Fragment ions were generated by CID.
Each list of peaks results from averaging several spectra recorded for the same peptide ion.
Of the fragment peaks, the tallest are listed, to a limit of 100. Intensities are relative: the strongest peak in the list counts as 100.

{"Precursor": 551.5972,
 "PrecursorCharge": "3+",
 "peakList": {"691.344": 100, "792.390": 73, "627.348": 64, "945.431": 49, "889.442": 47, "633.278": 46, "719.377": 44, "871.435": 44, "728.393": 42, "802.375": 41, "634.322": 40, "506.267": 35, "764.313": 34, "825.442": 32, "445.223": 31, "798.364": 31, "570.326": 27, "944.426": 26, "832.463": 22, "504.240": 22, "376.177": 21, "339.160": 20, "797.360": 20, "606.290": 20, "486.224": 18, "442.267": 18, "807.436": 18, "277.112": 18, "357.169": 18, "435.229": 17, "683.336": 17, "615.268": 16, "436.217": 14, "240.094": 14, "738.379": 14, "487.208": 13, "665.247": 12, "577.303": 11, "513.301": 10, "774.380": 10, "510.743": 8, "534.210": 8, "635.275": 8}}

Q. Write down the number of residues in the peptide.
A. Residues: 15.

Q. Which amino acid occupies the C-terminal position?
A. Arginine (R).

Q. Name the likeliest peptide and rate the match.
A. EQVFEMPTGGAAIM(ox)R (prob. 99%)

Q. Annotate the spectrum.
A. b2-H2O = 240.094 | internal-FE = 277.112 | b3-H2O = 339.160 | b3 = 357.169 | internal-VFE = 376.177 | y3 = 435.229 | y9-H2O²⁺ = 436.217 | y4-CH4SO = 442.267 | y9²⁺ = 445.223 | b4-H2O = 486.224 | b4-NH3 = 487.208 | b4 = 504.240 | y4 = 506.267 | y10²⁺ = 510.743 | y5-CH4SO = 513.301 | y6-CH4SO = 570.326 | y5 = 577.303 | b5-H2O = 615.268 | y7-CH4SO = 627.348 | b5 = 633.278 | y6 = 634.322 | y7 = 691.344 | y8-CH4SO = 728.393 | b6 = 764.313 | y8-H2O = 774.380 | y8 = 792.390 | y9-CH4SO = 825.442 | y9-H2O = 871.435 | y9 = 889.442

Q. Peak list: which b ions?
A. b3, b4, b5 and b6.

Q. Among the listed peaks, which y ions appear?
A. y3, y4, y5, y6, y7, y8, y9 and y10.

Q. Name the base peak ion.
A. What appears at m/z 691.344 is y7, namely the last 7 residues (GGAAIMR), charge 1+.

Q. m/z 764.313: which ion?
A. m/z 764.313 is labelled b6, which refers to the first 6 residues (EQVFEM), charge 1+.